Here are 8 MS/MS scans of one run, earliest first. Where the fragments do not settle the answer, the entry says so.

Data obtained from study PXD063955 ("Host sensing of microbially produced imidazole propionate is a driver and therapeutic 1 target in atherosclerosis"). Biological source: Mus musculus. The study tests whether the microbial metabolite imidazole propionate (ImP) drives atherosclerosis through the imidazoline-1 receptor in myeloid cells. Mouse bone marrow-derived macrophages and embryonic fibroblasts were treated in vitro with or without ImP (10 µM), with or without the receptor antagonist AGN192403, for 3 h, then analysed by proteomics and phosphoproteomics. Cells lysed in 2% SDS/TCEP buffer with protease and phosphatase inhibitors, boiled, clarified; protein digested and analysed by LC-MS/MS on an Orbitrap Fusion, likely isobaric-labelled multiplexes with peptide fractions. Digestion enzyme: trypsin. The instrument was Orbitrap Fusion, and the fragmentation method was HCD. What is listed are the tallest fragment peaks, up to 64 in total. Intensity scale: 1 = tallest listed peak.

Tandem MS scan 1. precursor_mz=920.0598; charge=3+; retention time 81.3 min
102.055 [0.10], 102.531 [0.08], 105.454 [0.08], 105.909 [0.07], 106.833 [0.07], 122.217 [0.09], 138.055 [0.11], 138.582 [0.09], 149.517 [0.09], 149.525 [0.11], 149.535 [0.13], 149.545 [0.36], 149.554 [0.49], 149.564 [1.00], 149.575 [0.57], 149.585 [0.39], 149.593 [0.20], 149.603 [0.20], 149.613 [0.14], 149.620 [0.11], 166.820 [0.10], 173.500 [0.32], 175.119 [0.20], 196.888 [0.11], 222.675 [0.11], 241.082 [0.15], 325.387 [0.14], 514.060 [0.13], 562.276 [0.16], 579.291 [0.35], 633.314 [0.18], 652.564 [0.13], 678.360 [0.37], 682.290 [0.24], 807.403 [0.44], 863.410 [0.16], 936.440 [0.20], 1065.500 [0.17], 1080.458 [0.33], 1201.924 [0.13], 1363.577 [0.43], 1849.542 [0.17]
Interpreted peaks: 175.119 y1 | 562.276 y5 | 633.314 y6 | 863.410 y8 | 1080.458 y10 | 1363.577 y13 | 682.290 y13²⁺ | 579.291 b3 | 678.360 b4 | 807.403 b5 | 936.440 b6 | 1065.500 b7 | 102.055 imm E
What it could be:
1) (tmtpro)-GGC(cam)VEEEDAGSPADGC(cam)TEAGGC(cam)LR: good, 90%
Modified residues: a TMTpro tag on the N-terminus, carbamidomethylation on C3, carbamidomethylation on C16 and carbamidomethylation on C22
Order taken from the database: G1-C3, D8-S11, P12-D14, G15-C16, T17-E18, G20-L23

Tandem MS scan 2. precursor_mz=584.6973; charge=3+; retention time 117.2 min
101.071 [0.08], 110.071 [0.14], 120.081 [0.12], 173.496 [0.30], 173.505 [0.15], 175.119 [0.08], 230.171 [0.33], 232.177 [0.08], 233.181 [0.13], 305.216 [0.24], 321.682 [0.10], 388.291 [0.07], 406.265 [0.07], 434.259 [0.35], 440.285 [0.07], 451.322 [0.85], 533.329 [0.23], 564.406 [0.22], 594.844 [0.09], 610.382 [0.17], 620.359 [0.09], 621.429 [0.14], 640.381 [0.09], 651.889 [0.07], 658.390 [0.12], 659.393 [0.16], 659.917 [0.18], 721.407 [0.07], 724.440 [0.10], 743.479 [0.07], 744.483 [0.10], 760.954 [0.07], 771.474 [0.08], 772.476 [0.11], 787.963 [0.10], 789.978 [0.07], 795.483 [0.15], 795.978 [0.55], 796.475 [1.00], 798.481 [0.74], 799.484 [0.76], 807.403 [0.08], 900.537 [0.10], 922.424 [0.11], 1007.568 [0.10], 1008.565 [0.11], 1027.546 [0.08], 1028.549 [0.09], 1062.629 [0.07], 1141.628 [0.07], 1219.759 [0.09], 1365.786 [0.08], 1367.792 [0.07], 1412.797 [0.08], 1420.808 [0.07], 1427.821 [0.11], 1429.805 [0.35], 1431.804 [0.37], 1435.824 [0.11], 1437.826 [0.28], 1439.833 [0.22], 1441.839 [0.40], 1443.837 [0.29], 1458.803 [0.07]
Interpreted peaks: 451.322 y1 | 564.406 y2 | 1219.759 y8 | 610.382 y8²⁺ | 533.329 b2 | 620.359 b3 | 101.071 imm Q | 305.216 cleaved tag
What it could be:
1) (tmtpro)-DLSQILVDIK(tmtpro): speculative, 30%
2) (tmtpro)-DISQILVDIK(tmtpro): speculative, 30%
Mass alone cannot separate the I and L versions.

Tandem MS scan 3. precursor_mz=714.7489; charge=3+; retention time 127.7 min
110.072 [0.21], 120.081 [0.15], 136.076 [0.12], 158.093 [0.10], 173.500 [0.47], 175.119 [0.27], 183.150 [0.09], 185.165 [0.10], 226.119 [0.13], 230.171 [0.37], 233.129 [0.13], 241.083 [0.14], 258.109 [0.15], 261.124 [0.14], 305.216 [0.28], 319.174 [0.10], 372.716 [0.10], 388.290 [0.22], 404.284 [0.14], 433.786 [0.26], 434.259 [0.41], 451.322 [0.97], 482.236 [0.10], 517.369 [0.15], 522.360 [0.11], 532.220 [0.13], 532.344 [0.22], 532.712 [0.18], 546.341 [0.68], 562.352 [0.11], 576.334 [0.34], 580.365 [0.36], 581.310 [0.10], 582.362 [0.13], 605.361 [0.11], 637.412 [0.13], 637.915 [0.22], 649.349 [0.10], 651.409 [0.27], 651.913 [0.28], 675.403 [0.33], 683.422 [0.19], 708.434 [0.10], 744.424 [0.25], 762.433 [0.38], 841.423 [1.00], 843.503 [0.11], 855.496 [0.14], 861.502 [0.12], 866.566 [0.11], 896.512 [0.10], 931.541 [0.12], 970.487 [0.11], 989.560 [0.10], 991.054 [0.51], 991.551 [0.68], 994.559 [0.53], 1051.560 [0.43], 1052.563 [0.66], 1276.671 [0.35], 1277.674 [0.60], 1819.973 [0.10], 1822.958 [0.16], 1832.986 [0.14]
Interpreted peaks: 175.119 y1 | 319.174 y3 | 482.236 y4 | 581.310 y5 | 841.423 y7 | 1051.560 y9 | 1276.671 y11 | 434.259 b1 | 866.566 b2 | 433.786 b2²⁺ | 546.341 b4²⁺ | 651.409 b6²⁺ | 158.093 y1-NH3 | 136.076 imm Y | 305.216 cleaved tag | 651.913 b6²⁺ isotope
What it could be:
1) (tmtpro)-EK(tmtpro)PQPIPYVYGSR: firm, 99%
Modified residues: a TMTpro tag on the N-terminus and a TMTpro tag on K2
Order taken from the database: P3-Q4, P5-I6, P7-Y8, G11-S12
Further peaks fit a co-eluting peptide: (tmtpro)-EAAVSVQEESDLEK(tmtpro), 3+, precursor 714.72. Ions: 451.322 y1 | 576.334 b3 | 580.365 y2 | 675.403 b4 | 762.433 b5 | 861.502 b6 | 989.560 b7

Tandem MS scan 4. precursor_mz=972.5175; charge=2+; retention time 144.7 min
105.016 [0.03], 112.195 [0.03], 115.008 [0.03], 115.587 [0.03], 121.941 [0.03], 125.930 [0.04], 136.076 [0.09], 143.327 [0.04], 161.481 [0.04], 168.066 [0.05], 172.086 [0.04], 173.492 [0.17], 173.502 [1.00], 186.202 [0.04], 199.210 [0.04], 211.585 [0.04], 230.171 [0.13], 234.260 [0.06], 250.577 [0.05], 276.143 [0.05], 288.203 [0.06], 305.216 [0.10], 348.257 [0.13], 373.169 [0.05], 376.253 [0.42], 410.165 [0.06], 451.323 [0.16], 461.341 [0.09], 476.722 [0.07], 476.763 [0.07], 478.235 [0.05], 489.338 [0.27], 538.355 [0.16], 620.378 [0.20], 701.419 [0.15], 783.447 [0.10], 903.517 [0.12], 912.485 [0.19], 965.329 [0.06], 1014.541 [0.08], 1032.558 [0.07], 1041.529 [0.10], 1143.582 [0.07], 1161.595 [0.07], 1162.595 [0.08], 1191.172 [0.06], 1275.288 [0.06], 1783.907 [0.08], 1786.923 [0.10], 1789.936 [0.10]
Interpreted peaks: 451.323 y1 | 538.355 y2 | 701.419 y3 | 903.517 y5 | 1032.558 y6 | 1161.595 y7 | 376.253 b1 | 489.338 b2 | 620.378 b3 | 783.447 b4 | 912.485 b5 | 1041.529 b6 | 1014.541 y6-H2O | 1143.582 y7-H2O | 348.257 a1 | 461.341 a2 | 136.076 imm Y | 305.216 cleaved tag | 1162.595 y7 isotope
What it could be:
1) (tmtpro)-AIMYEETTYSK(tmtpro): firm, 99%
Modified residues: a TMTpro tag on the N-terminus and a TMTpro tag on K11
Order taken from the database: none

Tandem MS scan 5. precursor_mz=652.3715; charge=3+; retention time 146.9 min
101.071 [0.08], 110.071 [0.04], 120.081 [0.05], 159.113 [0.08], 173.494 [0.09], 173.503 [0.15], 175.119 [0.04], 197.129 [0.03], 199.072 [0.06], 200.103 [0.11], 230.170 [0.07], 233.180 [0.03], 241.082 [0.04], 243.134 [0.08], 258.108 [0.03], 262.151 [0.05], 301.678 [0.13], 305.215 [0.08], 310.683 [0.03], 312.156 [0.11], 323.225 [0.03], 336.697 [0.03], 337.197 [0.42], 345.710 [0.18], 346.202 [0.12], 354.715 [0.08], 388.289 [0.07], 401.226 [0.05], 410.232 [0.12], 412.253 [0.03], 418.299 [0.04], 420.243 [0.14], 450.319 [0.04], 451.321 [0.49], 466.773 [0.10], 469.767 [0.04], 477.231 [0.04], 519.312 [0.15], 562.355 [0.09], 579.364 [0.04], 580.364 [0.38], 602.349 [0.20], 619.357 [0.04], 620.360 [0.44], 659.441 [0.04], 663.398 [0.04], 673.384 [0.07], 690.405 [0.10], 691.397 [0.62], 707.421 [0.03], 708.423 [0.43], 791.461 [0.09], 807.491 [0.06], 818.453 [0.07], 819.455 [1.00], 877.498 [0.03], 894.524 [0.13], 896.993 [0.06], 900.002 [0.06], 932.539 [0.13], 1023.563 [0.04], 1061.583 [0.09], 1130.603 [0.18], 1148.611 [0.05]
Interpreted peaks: 451.321 y1 | 580.364 y2 | 708.423 y3 | 354.715 y3²⁺ | 807.491 y4 | 894.524 y5 | 1023.563 y6 | 420.243 b1 | 519.312 b2 | 620.360 b3 | 691.397 b4 | 819.455 b5 | 932.539 b6 | 1061.583 b7 | 1148.611 b8 | 562.355 y2-H2O | 345.710 y3-H2O²⁺ | 346.202 y3-NH3²⁺ | 877.498 y5-NH3 | 602.349 b3-H2O | 673.384 b4-H2O | 1130.603 b8-H2O | 663.398 a4 | 791.461 a5 | 200.103 internal AQ | 243.134 internal LE | 258.108 internal QE | 101.071 imm Q | 305.215 cleaved tag
What it could be:
1) (tmtpro)-DVTAQLESVQEK(tmtpro): firm, 99%
Modified residues: a TMTpro tag on the N-terminus and a TMTpro tag on K12
Order taken from the database: none

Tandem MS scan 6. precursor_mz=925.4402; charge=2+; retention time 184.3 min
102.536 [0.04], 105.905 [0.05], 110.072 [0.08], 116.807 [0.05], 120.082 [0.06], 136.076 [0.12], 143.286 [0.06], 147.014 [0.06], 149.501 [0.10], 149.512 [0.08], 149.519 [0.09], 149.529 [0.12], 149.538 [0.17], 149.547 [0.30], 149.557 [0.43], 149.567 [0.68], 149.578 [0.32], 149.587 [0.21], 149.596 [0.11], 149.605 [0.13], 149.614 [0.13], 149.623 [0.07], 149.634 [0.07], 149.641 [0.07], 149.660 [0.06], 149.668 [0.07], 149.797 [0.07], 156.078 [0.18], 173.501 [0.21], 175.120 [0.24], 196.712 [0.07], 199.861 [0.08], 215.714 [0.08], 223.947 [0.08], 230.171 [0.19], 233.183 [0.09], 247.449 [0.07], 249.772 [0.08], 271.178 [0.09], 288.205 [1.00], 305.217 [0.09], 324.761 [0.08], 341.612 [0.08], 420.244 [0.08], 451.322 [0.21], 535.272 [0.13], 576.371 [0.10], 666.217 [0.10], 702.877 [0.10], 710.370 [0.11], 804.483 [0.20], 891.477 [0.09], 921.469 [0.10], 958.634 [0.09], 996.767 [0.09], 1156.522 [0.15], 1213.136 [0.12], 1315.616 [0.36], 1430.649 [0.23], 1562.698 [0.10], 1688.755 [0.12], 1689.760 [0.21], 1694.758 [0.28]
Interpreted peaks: 175.120 y1 | 288.205 y2 | 1315.616 y10 | 1430.649 y11 | 420.244 b1 | 535.272 b2 | 1562.698 b10 | 271.178 y2-NH3 | 120.082 imm F | 136.076 imm Y | 305.217 cleaved tag
What it could be:
1) (tmtpro)-DDFSNC(cam)LYQDLR: good, 90%
Modified residues: a TMTpro tag on the N-terminus and carbamidomethylation on C6
Order taken from the database: F3-D10

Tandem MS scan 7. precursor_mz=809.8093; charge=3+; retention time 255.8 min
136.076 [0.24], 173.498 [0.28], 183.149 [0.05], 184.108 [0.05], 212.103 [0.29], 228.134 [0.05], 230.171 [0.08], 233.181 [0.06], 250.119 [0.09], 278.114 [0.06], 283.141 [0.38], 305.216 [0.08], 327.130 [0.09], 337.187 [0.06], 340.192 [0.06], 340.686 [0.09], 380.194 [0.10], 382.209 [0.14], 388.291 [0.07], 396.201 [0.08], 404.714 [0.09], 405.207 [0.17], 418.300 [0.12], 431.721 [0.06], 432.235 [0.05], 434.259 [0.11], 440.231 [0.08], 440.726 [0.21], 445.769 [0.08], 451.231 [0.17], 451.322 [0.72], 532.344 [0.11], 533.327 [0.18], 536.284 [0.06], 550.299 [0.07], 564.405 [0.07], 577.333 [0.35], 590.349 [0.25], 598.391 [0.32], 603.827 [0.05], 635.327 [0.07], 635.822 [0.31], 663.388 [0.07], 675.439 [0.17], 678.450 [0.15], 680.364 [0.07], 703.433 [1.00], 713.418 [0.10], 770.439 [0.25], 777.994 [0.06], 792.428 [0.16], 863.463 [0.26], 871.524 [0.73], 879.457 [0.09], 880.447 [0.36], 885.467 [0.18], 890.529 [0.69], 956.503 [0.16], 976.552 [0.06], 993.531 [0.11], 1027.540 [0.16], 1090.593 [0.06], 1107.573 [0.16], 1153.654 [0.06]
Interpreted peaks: 451.322 y1 | 564.405 y2 | 678.450 y3 | 890.529 y5 | 445.769 y5²⁺ | 434.259 b1 | 533.327 b2 | 590.349 b3 | 703.433 b4 | 871.524 b6 | 1153.654 b9 | 770.439 y12-NH3²⁺ | 675.439 a4 | 283.141 internal APN | 327.130 internal PDN | 380.194 internal PAPN | 382.209 internal PNAV | 451.231 internal PAPNA | 550.299 internal PAPNAV | 305.216 cleaved tag
What it could be:
1) (tmtpro)-EVGIPAPNAVATLPDNIK(tmtpro): firm, 99%
Modified residues: a TMTpro tag on the N-terminus and a TMTpro tag on K18
Order taken from the database: P5-A6, P7-A9, V10-L13, P14-D15
Further peaks fit a co-eluting peptide: (tmtpro)-LNM(ox)EAINYMAADGDFK(tmtpro), 3+, precursor 809.74. Ions: 532.344 b2 | 598.391 y2 | 713.418 y3 | 879.457 b5 | 885.467 y5 | 956.503 y6 | 1027.540 y7

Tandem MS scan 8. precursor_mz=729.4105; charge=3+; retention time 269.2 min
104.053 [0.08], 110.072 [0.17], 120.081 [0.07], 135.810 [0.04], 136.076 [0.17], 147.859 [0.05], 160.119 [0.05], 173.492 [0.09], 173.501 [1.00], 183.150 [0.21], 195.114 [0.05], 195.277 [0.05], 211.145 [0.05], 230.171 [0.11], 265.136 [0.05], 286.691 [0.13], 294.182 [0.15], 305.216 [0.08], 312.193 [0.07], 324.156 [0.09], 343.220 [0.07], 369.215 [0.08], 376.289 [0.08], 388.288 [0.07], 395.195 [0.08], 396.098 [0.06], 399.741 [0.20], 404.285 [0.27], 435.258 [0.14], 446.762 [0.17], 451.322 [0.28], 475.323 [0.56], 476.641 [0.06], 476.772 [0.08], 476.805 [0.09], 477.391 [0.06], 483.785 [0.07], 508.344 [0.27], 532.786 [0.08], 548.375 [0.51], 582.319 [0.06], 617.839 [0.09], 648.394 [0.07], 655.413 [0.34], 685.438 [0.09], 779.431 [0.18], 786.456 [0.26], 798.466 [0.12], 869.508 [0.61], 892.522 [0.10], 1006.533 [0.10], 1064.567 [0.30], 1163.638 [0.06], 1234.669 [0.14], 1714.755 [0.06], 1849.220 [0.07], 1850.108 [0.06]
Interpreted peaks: 451.322 y1 | 508.344 y2 | 655.413 y3 | 786.456 y4 | 1006.533 y6 | 404.285 b1 | 475.323 b2 | 798.466 b5 | 869.508 b6 | 376.289 a1 | 294.182 internal PIT-H2O | 312.193 internal PIT | 324.156 internal PPE | 369.215 internal PITG | 395.195 internal APPE | 104.053 imm M | 120.081 imm F | 136.076 imm Y | 305.216 cleaved tag
What it could be:
1) (tmtpro)-VAPPEAPITGYMFGK(tmtpro): firm, 99%
Modified residues: a TMTpro tag on the N-terminus and a TMTpro tag on K15
Order taken from the database: P3-E5, P7-T9, G10-Y11
Further peaks fit a co-eluting peptide: (tmtpro)-IETMLGDVAVAVHPK(tmtpro), 3+, precursor 730.09. Ions: 548.375 y2 | 648.394 b3 | 685.438 y3 | 779.431 b4 | 892.522 b5 | 1064.567 b7 | 1163.638 b8 | 1234.669 b9